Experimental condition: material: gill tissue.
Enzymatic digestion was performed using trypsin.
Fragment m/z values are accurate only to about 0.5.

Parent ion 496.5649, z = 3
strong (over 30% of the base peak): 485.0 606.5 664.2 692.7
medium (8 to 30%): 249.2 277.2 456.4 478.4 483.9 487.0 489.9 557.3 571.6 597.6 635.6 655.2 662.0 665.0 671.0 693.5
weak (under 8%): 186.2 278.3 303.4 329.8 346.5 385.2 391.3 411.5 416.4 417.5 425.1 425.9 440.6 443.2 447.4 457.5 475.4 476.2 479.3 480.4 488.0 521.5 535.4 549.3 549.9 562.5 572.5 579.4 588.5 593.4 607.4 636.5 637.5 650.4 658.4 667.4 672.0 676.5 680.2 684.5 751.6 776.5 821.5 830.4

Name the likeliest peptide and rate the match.
FENFEYTTATHK
Confidence: 0.99

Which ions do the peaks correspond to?
a2 at 249.2 | b2 at 277.2 | y6^2 at 329.8 | y3 at 385.2 | b3 at 391.3 | y7^2 at 411.5 | y4 at 456.4 | y4 isotope at 457.5 | y5 at 557.3 | y10^2 at 606.5 | y6 at 658.4 | y11-H2O^2 at 662.0 | b5 at 667.4 | y11^2 at 671.0 | y7 at 821.5 | b6 at 830.4

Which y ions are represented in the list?
y3, y4, y5, y6, y7, y10 and y11.

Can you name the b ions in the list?
b2, b3, b5 and b6.

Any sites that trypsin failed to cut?
The peptide contains none.